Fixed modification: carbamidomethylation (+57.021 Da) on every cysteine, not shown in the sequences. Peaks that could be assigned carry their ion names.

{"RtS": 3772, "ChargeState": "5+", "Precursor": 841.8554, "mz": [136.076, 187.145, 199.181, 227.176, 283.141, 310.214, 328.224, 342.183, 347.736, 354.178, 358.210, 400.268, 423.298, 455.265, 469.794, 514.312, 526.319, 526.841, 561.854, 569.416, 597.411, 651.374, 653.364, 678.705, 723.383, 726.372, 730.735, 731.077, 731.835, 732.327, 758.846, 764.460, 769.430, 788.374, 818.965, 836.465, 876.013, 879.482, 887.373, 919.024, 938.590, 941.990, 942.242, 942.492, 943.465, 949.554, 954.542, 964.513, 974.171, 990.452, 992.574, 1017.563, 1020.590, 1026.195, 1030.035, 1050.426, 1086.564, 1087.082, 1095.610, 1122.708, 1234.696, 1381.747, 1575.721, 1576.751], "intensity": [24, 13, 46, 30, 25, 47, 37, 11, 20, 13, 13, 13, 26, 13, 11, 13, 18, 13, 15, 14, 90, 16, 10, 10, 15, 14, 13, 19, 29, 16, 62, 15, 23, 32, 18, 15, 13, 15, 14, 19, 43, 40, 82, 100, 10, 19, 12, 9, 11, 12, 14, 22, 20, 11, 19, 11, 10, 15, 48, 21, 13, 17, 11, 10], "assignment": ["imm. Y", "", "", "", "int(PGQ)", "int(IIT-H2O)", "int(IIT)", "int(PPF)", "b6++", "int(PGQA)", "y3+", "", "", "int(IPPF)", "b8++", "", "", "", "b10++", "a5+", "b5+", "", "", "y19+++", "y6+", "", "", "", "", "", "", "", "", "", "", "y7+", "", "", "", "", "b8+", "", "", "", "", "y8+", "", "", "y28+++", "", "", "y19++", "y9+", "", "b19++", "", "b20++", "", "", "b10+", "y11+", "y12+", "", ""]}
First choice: RIITIPPFLAYGEDGDGKDIPGQASLVFDVALLDLHNPK
Conf.: 0.90
Formula: C193H302N48O57 | Calculated mass: 4204.2208 Da | Order taken from the database: R1-I5, P7-F8, L9-A10, G12-D19, P21-V27, D29-V30, D34-H36, N37-K39

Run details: The material is from Homo sapiens. Protease for the digest: trypsin. Fragmentation was carried out by HCD.